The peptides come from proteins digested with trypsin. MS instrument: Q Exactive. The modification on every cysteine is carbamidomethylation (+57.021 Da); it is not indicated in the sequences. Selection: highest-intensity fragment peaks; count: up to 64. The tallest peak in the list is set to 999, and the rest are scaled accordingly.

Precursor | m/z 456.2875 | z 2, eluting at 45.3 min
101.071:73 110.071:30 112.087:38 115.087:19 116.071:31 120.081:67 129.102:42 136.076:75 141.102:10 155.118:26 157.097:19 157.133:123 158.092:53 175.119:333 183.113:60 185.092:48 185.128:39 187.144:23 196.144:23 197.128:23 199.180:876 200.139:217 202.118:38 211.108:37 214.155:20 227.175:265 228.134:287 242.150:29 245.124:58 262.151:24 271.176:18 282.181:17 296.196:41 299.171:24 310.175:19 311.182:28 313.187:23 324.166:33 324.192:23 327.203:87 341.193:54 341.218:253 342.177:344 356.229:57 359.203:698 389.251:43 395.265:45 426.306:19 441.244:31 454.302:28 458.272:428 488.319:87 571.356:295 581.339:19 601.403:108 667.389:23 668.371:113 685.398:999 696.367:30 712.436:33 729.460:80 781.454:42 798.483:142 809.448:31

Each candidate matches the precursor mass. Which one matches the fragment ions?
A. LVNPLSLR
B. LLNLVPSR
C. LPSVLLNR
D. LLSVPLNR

B fits best.

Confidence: 99%
Annotation:
| m/z | ion |
|---|---|
| 112.09 | imm(R-NH3) |
| 157.10 | internal PS-CO |
| 158.09 | y1-NH3 |
| 175.12 | y1 |
| 185.09 | internal PS |
| 197.13 | internal VP |
| 199.18 | a2 |
| 200.14 | internal LN-CO |
| 227.18 | b2 |
| 228.13 | internal LN |
| 245.12 | y2-NH3 |
| 262.15 | y2 |
| 324.19 | b3-NH3 |
| 327.20 | internal NLV |
| 341.19 | y3-H2O |
| 341.22 | b3 |
| 342.18 | y3-NH3 |
| 359.20 | y3 |
| 426.31 | a4 |
| 441.24 | y4-NH3 |
| 454.30 | b4 |
| 458.27 | y4 |
| 571.36 | y5 |
| 667.39 | y6-H2O |
| 668.37 | y6-NH3 |
| 685.40 | y6 |
| 781.45 | y7-NH3 |
| 798.48 | y7 |